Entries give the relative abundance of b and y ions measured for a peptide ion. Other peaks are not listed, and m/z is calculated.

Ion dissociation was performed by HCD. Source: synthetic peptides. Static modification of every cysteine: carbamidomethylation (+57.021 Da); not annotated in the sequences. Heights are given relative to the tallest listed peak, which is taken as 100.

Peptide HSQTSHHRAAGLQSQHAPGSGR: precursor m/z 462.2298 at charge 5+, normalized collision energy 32
175.119	2 = y1
225.098	4 = b2
237.127	22 = y5 2+
272.646	1 = y6 2+
319.172	2 = y3
339.651	2 = b6 2+
341.175	2 = y7 2+
353.157	2 = b3
376.194	16 = y4
390.855	2 = b11 3+
428.550	5 = b12 3+
448.720	2 = y9 2+
454.204	2 = b4
471.236	19 = b13 3+
473.247	100 = y5
500.247	13 = b14 3+
541.237	2 = b5
542.933	6 = b15 3+
543.949	3 = y16 3+
544.284	19 = y6
557.268	2 = b10 2+
585.779	11 = b11 2+
589.635	2 = y17 3+
633.321	2 = y13 2+
642.321	15 = b12 2+
681.343	5 = y7
706.351	12 = b13 2+
749.867	8 = b14 2+
813.896	9 = b15 2+

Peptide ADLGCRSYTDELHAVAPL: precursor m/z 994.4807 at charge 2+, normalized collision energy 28
187.071	1 = b2
229.155	16 = y2
300.192	6 = y3
570.243	1 = b10 2+
607.356	2 = y6
634.764	5 = b11 2+
673.309	1 = b6
691.306	4 = b12 2+
759.836	68 = b13 2+
760.341	45 = b7
795.354	100 = b14 2+
844.888	65 = b15 2+
880.407	56 = b16 2+
901.449	3 = y16 2+
923.404	1 = b8
1024.452	1 = b9
1139.479	8 = b10
1268.521	11 = b11
1381.605	31 = b12
1518.664	3 = b13
1589.701	2 = b14
1688.770	2 = b15
1759.807	3 = b16

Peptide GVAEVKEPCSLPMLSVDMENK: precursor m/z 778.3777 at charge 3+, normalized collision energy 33
147.113	10 = y1
157.097	25 = b2
228.134	17 = b3
261.156	22 = y2
357.177	14 = b4
390.198	5 = y3
456.245	5 = b5
521.239	19 = y4
529.253	5 = b10 2+
582.275	32 = y10 2+
636.266	26 = y5
713.383	27 = b7
735.334	20 = y6
822.366	53 = y7
935.450	55 = y8
970.466	4 = b9
1057.498	23 = b10
1066.491	24 = y9
1163.543	100 = y10
1170.582	29 = b11

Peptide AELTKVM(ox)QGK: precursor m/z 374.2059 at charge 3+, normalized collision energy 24
147.113	2 = y1
201.087	34 = b2
204.134	3 = y2
289.652	1 = y5 2+
321.695	3 = b6 2+
332.193	3 = y3
353.699	25 = y6 2+
395.212	3 = b7 2+
404.223	53 = y7 2+
415.219	3 = b4
460.765	100 = y8 2+
479.228	9 = y4
525.287	24 = y9 2+
578.297	21 = y5
642.382	5 = b6
706.392	17 = y6
789.417	1 = b7
807.439	10 = y7

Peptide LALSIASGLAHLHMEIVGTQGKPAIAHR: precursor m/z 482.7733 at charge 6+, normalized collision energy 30
175.119	18 = y1
185.128	84 = b2
298.213	12 = b3
312.178	7 = y2
332.698	26 = y6 2+
383.215	11 = y3
385.245	13 = b4
412.239	7 = y12 3+
489.286	8 = y9 2+
496.299	9 = y4
539.809	8 = y10 2+
568.320	66 = y11 2+
582.314	25 = y16 3+
617.854	32 = y12 2+
664.389	100 = y6
665.695	16 = y18 3+
674.396	17 = y13 2+
689.374	30 = y19 3+
738.918	10 = y14 2+
746.076	22 = y21 3+
775.087	45 = y22 3+
775.763	34 = b23 3+
798.766	76 = y23 3+
799.442	68 = b24 3+
804.438	10 = y15 2+
872.967	13 = y16 2+

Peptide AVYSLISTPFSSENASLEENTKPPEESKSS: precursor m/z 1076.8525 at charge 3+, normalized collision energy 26
171.113	8 = b2
334.176	5 = b3
408.209	6 = y4
421.208	13 = b4
534.292	19 = b5
647.376	12 = b6
763.347	6 = y7
860.400	70 = y8
988.495	8 = y9
1031.974	6 = y19 2+
1075.490	9 = y20 2+
1197.551	100 = y22 2+
1248.075	29 = y23 2+
1291.591	70 = y24 2+
1332.628	6 = y12
1348.133	41 = y25 2+
1404.675	12 = y26 2+
1448.191	10 = y27 2+

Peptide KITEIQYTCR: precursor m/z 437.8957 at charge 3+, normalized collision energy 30
175.119	35 = y1
218.602	2 = y3 2+
242.186	6 = b2
335.150	20 = y2
343.234	2 = b3
357.213	2 = b6 2+
436.197	59 = y3
472.277	40 = b4
585.361	24 = b5
599.261	100 = y4
713.419	7 = b6
727.319	14 = y5

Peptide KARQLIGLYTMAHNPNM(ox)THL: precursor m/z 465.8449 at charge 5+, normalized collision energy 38
132.102	12 = y1
242.653	5 = b4 2+
269.161	100 = y2
299.195	24 = b5 2+
355.737	20 = b6 2+
356.240	9 = b3
364.673	15 = y6 2+
370.208	19 = y3
384.248	66 = b7 2+
440.790	79 = b8 2+
484.299	12 = b4
490.224	17 = y8 2+
517.244	18 = y4
522.322	8 = b9 2+
525.743	11 = y9 2+
591.263	7 = y10 2+
597.383	34 = b5
631.287	17 = y5
641.787	8 = y11 2+
710.467	19 = b6
728.340	51 = y6
767.489	91 = b7
842.383	14 = y7
880.573	25 = b8

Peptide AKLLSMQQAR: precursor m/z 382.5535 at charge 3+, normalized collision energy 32
175.119	80 = y1
200.139	28 = b2
246.156	50 = y2
313.223	16 = b3
374.215	100 = y3
426.307	9 = b4
502.273	99 = y4
633.314	13 = y5
644.380	5 = b6
720.346	17 = y6
833.430	4 = y7

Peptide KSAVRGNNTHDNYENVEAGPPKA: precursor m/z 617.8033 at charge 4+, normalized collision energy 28
206.631	7 = y4 2+
218.150	7 = y2
235.142	8 = y5 2+
270.661	6 = y6 2+
315.203	12 = y3
335.182	3 = y7 2+
384.716	7 = y8 2+
394.199	4 = b11 3+
412.255	42 = y4
432.213	24 = b12 3+
441.738	1 = y9 2+
469.277	52 = y5
486.568	19 = b13 3+
529.582	54 = b14 3+
533.281	6 = b10 2+
540.314	82 = y6
567.596	100 = b15 3+
585.936	9 = y16 3+
590.794	9 = b11 2+
600.619	32 = b16 3+
643.633	32 = b17 3+
647.816	15 = b12 2+
667.312	9 = b18 3+
669.357	74 = y7
686.319	10 = b19 3+
729.348	14 = b13 2+
751.693	3 = y21 3+
768.425	14 = y8
780.704	28 = y22 3+
793.869	34 = b14 2+
850.890	97 = b15 2+
882.468	22 = y9
900.425	33 = b16 2+
964.946	11 = b17 2+
1011.511	7 = y10
1028.975	3 = b19 2+

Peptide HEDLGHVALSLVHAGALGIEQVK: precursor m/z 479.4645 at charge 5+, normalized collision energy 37
147.113	36 = y1
246.181	23 = y2
267.109	13 = b2
345.154	100 = b6 2+
382.136	12 = b3
394.688	36 = b7 2+
430.206	34 = b8 2+
470.249	36 = b13 3+
486.749	14 = b9 2+
493.928	13 = b14 3+
503.282	58 = y4
512.935	43 = b15 3+
530.265	24 = b10 2+
536.615	17 = b16 3+
552.241	39 = b5
616.366	11 = y5
636.341	20 = b12 2+
689.300	35 = b6

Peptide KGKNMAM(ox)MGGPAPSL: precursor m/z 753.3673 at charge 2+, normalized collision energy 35
132.102	3 = y1
186.124	2 = b2
219.134	19 = y2
314.219	2 = b3
316.187	100 = y3
387.224	3 = y4
484.277	4 = y5
511.733	1 = b10 2+
560.259	3 = b11 2+
595.778	4 = b12 2+
729.360	1 = y8
777.375	5 = b7
908.415	4 = b8
965.437	2 = b9
1022.458	8 = b10
1119.511	2 = b11
1190.548	15 = b12
1377.632	2 = y14